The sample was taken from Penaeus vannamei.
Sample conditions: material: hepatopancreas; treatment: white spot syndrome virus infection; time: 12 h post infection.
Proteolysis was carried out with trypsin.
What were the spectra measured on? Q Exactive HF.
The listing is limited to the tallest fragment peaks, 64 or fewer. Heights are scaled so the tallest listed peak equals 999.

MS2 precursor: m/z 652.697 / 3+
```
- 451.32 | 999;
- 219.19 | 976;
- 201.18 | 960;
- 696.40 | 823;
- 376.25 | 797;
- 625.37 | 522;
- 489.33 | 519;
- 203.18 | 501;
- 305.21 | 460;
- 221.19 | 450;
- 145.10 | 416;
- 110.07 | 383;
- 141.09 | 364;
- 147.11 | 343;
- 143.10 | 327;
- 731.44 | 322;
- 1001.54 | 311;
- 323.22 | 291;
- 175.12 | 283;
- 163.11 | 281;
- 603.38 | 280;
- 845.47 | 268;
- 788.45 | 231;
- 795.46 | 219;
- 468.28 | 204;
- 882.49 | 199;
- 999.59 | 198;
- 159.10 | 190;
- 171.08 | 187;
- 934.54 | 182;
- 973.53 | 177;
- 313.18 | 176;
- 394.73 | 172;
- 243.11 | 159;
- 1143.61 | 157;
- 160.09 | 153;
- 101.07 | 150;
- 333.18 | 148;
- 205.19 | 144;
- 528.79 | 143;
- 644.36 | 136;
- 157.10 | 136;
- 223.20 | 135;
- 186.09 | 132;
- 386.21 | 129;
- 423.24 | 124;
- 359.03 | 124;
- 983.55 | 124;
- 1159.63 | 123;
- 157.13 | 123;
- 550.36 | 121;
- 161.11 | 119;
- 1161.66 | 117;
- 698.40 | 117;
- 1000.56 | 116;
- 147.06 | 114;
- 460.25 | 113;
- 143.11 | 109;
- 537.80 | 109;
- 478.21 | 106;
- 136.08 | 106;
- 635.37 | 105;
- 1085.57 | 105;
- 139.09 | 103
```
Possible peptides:
1. (itraq8)-AINQGGQTSVAC(pam)K(itraq8) - strong, 90%
Modified residues: an iTRAQ 8-plex tag on the N-terminus, propionamide on C12 and an iTRAQ 8-plex tag on K13; Calculated mass: 1955.0720 Da; Explained intensity: 39%; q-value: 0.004; Residues the ladder does not order: none
Peak annotations: 451.32 [y1], 625.37 [y2], 313.18 [y2++], 696.40 [y3], 795.46 [y4], 882.49 [y5], 983.55 [y6], 376.25 [b1], 489.33 [b2], 603.38 [b3], 731.44 [b4], 788.45 [b5], 845.47 [b6], 973.53 [b7], 1143.61 [b9-H2O], 243.11 [int QGG], 101.07 [Imm-Q], 305.21 [intact tag]